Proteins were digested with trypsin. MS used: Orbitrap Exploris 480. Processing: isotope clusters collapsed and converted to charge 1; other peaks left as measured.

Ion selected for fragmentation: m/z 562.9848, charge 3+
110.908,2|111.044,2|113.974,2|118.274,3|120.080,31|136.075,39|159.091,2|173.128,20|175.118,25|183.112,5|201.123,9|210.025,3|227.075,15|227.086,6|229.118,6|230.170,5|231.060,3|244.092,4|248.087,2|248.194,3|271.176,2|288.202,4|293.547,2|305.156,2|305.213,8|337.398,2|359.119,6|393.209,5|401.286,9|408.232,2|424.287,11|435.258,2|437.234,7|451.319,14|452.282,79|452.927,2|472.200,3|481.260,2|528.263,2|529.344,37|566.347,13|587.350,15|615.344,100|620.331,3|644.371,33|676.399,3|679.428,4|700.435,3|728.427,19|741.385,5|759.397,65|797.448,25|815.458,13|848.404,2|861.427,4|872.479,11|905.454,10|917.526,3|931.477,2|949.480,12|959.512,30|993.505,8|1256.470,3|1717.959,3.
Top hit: [+304.2071]-FYLSLDDQLLR
Est. probability: 99%
PTMs: a TMTpro tag on the N-terminus | Formula: C72[13C]7H124N16[15N]2O22 | Monoisotopic mass: 1685.9313 Da | Matched intensity: 80% | Bonds covered: 10 of 10 | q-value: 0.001 | Observed mass: 1685.933 Da
Matched peaks: 175.118 -> y1; 288.202 -> y2; 401.286 -> y3; 529.344 -> y4; 644.371 -> y5; 759.397 -> y6; 872.479 -> y7; 959.512 -> y8; 452.282 -> b1; 615.344 -> b2; 728.427 -> b3; 815.458 -> b4; 271.176 -> y2-NH3; 741.385 -> y6-H2O; 797.448 -> b4-H2O; 424.287 -> a1; 587.350 -> a2; 700.435 -> a3; 173.128 -> int LS-CO; 183.112 -> int LS-H2O; 201.123 -> int LS; 229.118 -> int LD; 231.060 -> int DD; 244.092 -> int DQ; 359.119 -> int DDQ; 472.200 -> int LDDQ; 120.080 -> immonium F; 136.075 -> immonium Y; 305.213 -> cleaved tag